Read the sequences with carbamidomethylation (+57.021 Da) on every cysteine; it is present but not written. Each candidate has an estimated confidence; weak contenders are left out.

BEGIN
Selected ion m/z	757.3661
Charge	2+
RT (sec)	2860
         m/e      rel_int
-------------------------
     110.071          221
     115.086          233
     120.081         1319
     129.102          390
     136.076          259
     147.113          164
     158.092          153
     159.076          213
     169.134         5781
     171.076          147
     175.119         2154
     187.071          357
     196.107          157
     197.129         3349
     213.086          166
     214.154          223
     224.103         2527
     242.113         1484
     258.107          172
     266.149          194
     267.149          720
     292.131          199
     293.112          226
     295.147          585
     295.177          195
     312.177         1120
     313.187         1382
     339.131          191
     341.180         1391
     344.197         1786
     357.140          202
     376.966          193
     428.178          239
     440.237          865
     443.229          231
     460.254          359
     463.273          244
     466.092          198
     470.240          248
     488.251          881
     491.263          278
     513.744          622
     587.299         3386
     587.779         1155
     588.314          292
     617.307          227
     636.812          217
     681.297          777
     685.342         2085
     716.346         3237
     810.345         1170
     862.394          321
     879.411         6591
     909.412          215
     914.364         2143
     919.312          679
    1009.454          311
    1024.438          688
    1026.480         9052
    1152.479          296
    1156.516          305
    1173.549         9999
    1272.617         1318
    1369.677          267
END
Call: GSPVFFYEFQHR
Posterior probability: 99%
Monoisotopic mass: 1512.7150 Da
Order not shown by the fragments: G1-S2
Labelled peaks: y(1) +R = 175.119, y(2) +H = 312.177, y(3) +Q = 440.237, y(4) +F = 587.299, y(5) +E = 716.346, y(6) +Y = 879.411, y(7) +F = 1026.480, y(7)²⁺ = 513.744, y(8) +F = 1173.549, y(9) +V = 1272.617, y(9)²⁺ = 636.812, y(10) +P = 1369.677, y(10)²⁺ = 685.342, b(3) +GSP = 242.113, b(4) +V = 341.180, b(5) +F = 488.251, y(1)-NH3 = 158.092, y(2)-NH3 = 295.147, y(6)-NH3 = 862.394, y(7)-NH3 = 1009.454, y(8)-NH3 = 1156.516, b(3)-H2O = 224.103, b(5)-H2O = 470.240, b(6)-H2O = 617.307, b(8)-H2O = 909.412, a(4) = 313.187, a(5) = 460.254, internal PV-CO = 169.134, internal PV = 197.129, internal YE = 293.112, internal PVF = 344.197, internal PVFF = 491.263, immonium H = 110.071, immonium F = 120.081, immonium Y = 136.076

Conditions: Sample species: Homo sapiens. The fragments were produced by HCD.